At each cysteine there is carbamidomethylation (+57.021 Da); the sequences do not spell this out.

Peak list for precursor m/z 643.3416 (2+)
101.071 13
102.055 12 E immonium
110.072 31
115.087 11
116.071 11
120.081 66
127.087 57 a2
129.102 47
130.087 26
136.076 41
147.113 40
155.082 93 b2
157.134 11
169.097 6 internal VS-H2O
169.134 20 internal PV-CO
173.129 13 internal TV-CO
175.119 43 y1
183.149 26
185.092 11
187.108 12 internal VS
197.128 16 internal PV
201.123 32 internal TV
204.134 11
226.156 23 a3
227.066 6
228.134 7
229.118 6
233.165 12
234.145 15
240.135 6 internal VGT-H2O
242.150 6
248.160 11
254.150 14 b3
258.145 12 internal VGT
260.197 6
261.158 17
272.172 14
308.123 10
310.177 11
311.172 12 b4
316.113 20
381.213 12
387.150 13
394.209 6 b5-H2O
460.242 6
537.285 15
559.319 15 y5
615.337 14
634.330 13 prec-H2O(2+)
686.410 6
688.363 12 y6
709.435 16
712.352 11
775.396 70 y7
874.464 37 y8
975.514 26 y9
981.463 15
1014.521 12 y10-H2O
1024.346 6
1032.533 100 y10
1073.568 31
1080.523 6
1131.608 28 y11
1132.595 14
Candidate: GPVGTVSEAQ[Deamidated]LAR, 99%
Mods: deamidation on Q10; Elemental formula: C54H92N16O20; Error: +1.0 ppm; Explained intensity: 51%; Cleavages seen: 8 of 12; Source protein: Myoferlin (MYOF, Q9NZM1); Species: Homo sapiens; Neutral mass: 1284.669 Da; Order taken from the database: G1-P2, A9-A12

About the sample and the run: The sample was taken from Homo sapiens. Sample conditions: material: cell line; strain: OVISE. Digestion enzyme: trypsin. MS2 fragmentation method: HCD.